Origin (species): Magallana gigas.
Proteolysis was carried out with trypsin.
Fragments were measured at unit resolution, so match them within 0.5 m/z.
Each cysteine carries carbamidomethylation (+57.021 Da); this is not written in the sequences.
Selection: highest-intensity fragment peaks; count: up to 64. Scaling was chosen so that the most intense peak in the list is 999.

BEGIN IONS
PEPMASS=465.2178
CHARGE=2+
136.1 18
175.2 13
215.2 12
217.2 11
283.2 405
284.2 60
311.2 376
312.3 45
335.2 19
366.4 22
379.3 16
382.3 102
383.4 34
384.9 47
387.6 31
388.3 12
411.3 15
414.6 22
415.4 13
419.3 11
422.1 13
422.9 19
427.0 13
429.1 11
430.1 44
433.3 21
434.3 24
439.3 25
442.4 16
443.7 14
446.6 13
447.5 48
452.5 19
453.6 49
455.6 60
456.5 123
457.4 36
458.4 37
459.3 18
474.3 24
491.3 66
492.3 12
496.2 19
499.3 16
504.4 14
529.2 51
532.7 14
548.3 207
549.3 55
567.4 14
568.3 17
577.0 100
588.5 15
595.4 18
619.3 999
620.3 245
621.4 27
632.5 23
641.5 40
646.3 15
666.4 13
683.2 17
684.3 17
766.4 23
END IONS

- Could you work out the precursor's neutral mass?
  From (m/z − 1.00728) × 2 we get 928.421 Da.

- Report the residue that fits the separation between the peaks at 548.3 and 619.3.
  Observed 71.0, residue mass 71.0, matched to alanine (A).

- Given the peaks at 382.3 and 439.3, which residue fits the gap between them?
  A residue mass of 57.0, that of glycine (G), matches the observed gap of 57.0.

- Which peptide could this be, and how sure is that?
  YFAGGVCR (99%)

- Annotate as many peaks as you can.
  a2 at 283.2, b2 at 311.2, b3 at 382.3, b3 M+1 at 383.4, y3 at 434.3, b4 at 439.3, precursor-H2O++ at 456.5, y4-NH3 at 474.3, y4 at 491.3, y4 M+1 at 492.3, y5 at 548.3, y5 M+1 at 549.3, y6 at 619.3, y6 M+1 at 620.3, y7 at 766.4

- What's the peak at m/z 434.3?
  Peak m/z 434.3 -> y3: the last 3 residues (VCR), charge 1+.

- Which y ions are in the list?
  y3, y4, y5, y6 and y7.

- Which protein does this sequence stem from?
  Retinol dehydrogenase 13 (A0A8W8I7C1), residues 72 to 79 (shared; other genes: 5).